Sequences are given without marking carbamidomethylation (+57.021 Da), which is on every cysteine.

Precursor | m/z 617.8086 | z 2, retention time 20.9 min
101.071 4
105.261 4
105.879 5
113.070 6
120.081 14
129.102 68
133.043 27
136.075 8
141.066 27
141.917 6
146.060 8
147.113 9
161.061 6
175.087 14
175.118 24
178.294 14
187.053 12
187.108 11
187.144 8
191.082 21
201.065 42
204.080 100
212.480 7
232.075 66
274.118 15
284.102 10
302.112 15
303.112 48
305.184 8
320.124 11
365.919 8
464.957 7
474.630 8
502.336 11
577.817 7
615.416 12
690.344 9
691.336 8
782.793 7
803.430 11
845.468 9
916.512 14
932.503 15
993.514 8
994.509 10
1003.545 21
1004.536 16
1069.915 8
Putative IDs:
#1 CAASDDIITLR, 99%
Modifications: only the fixed ones
Molecular formula: C50H87N15O19S
Precursor error: +0.3 ppm
Cleavages seen: 6 of 10
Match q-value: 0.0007
Observed mass: 1233.603 Da
Ion assignments: 133.043 -> a1; 175.118 -> y1; 204.080 -> a2; 232.075 -> b2; 303.112 -> b3; 502.336 -> y4; 615.416 -> y5; 845.468 -> y7; 932.503 -> y8; 1003.545 -> y9

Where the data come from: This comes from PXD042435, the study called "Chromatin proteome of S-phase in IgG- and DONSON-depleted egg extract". The specimen is from Xenopus laevis. Experimental condition: material: egg extract replicating chromatin; fraction: band 09. Protein cleavage by trypsin. Acquired on Orbitrap Fusion Lumos.